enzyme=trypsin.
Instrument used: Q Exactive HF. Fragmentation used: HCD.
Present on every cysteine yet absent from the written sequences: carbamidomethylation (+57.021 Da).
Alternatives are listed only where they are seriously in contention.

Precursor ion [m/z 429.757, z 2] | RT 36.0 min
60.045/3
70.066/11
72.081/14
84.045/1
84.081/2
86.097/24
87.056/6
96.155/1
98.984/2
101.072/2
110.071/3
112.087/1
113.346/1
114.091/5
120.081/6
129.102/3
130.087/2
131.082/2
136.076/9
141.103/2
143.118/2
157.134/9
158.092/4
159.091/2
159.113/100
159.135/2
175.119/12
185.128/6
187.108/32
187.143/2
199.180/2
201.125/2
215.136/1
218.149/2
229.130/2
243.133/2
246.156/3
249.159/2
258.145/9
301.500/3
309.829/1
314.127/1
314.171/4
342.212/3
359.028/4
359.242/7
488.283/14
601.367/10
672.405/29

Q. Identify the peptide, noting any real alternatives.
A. SVALELAR (prob. 99%)

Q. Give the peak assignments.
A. 60.045 (a1), 72.081 (imm(V)), 84.045 (imm(E-H2O)), 86.097 (imm(L/I)), 112.087 (imm(R-NH3)), 157.134 (AL-CO internal), 158.092 (y1-NH3), 159.113 (a2), 175.119 (y1), 185.128 (AL internal), 187.108 (b2), 229.130 (y2-NH3), 243.133 (LE internal), 246.156 (y2), 258.145 (b3), 314.171 (ALE internal), 342.212 (y3-NH3), 359.242 (y3), 488.283 (y4), 601.367 (y5), 672.405 (y6)

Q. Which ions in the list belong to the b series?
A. b2 and b3.

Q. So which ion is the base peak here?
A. The peak at m/z 159.113 comes from a2, that is, the first 2 residues (SV), charge 1+, minus CO.